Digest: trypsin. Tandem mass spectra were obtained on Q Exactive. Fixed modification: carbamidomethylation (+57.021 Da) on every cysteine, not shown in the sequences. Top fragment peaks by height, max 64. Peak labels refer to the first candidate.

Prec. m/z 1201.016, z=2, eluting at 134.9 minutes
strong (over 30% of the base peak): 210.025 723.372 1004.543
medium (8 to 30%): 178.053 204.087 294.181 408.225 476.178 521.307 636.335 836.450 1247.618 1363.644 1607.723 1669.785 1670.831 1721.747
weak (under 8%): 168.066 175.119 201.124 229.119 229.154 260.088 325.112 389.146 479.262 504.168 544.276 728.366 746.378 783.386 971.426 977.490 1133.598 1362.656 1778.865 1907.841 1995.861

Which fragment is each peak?
201.12 [LS internal], 229.12 [DI internal], 260.09 [b3], 294.18 [y2], 389.15 [b4-H2O], 408.23 [y3], 476.18 [b5-H2O], 521.31 [y4], 636.34 [y5], 723.37 [y6], 836.45 [y7], 1004.54 [y9], 1133.60 [y10], 1247.62 [y11], 1362.66 [y12], 1721.75 [y15], 1907.84 [y16]

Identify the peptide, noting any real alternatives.
1) DGSFSWDDEDNEPALSDINFK - 90%

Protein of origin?
ABC transporter C family member 4 (ABCC4, Q7DM58), residues 645 to 665 (not unique: other genes encoding it, 4).

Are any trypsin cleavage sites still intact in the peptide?
Zero missed sites.

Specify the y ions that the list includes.
y2, y3, y4, y5, y6, y7, y9, y10, y11, y12, y15 and y16.

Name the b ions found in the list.
b3.